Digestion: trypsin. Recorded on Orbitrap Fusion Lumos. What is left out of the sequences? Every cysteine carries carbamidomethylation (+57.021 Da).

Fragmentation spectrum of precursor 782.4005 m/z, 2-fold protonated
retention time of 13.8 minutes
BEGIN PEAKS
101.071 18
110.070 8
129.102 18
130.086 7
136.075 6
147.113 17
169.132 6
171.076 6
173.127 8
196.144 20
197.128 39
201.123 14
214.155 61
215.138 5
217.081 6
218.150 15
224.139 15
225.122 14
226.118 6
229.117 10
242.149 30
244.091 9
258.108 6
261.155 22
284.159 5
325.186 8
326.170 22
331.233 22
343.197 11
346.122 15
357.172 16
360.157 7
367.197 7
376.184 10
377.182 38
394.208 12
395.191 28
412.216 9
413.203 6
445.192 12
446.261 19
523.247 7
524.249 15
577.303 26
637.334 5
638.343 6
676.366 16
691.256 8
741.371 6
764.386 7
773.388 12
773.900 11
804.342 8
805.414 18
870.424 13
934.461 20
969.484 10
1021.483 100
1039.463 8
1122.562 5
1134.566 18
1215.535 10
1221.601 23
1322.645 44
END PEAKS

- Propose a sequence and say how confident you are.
  1. QLTSISEEVMDLAK (confident, 99%)

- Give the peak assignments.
  101.071 (a1) | 129.102 (y1-H2O) | 130.086 (y1-NH3) | 147.113 (y1) | 197.128 (int LT-H2O) | 201.123 (y2-NH3) | 214.155 (a2) | 215.138 (int LT) | 217.081 (int SE) | 218.150 (y2) | 224.139 (b2-H2O) | 225.122 (b2-NH3) | 229.117 (int EV) | 242.149 (b2) | 325.186 (b3-H2O) | 326.170 (b3-NH3) | 331.233 (y3) | 343.197 (b3) | 346.122 (int SEE) | 360.157 (int EVM) | 394.208 (y7-H2O(2+)) | 412.216 (b4-H2O) | 413.203 (b4-NH3) | 445.192 (int SEEV) | 446.261 (y4) | 577.303 (y5) | 676.366 (y6) | 741.371 (b7-H2O) | 773.388 (prec-H2O(2+)) | 805.414 (y7) | 870.424 (b8-H2O) | 934.461 (y8) | 969.484 (b9-H2O) | 1021.483 (y9) | 1134.566 (y10) | 1221.601 (y11) | 1322.645 (y12)

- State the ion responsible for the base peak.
  m/z 1021.483 is labelled y9, which refers to the last 9 residues (SEEVMDLAK), charge 1+.